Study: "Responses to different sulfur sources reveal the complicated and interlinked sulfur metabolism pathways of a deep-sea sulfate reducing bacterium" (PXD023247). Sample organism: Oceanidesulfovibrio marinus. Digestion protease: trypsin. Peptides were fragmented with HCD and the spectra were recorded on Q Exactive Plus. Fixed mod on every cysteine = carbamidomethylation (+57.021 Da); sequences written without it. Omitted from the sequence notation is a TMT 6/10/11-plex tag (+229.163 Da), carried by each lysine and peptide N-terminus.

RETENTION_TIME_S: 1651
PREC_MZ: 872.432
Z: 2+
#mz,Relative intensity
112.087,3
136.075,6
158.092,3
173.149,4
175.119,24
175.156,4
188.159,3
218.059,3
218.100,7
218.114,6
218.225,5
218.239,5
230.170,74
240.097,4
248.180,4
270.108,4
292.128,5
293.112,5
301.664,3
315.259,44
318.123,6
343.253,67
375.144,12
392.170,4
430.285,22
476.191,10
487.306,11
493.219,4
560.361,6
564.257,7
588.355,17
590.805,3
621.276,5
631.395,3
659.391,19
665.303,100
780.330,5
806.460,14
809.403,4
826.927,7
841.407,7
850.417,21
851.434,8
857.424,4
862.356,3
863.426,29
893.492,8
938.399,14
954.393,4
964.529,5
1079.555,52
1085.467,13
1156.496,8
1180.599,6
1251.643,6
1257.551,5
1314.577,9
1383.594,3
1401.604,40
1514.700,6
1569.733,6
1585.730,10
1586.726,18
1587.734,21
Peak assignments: y1 = 175.119, y3 = 392.170, y4 = 493.219, y5 = 564.257, y6 = 665.303, y7 = 780.330, y9 = 938.399, y10 = 1085.467, y11 = 1156.496, y12 = 1257.551, y13 = 1314.577, y14 = 1401.604, b1 = 343.253, b2 = 430.285, b3 = 487.306, b4 = 588.355, b5 = 659.391, b6 = 806.460, b7 = 893.492, b8 = 964.529, b9 = 1079.555, b10 = 1180.599, b11 = 1251.643, b14 = 1569.733, y1-NH3 = 158.092, y2-NH3 = 318.123, y3-NH3 = 375.144, y4-NH3 = 476.191, y14-H2O = 1383.594, a1 = 315.259, a4 = 560.361, a5 = 631.395, precursor-H2O++ = 863.426, GC internal = 218.059, R-NH3 immonium = 112.087, whole tag = 230.170
Hits:
1. ISGTAFSADTATGCR: 0.99
Theoretical neutral mass: 1742.8460 Da | Bond coverage: 13 of 14 | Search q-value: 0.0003 | From protein: Phosphoenolpyruvate synthase (DQK91_06945, A0A6P1ZK04) | Residues: 309-323 | Neutral mass: 1742.849 Da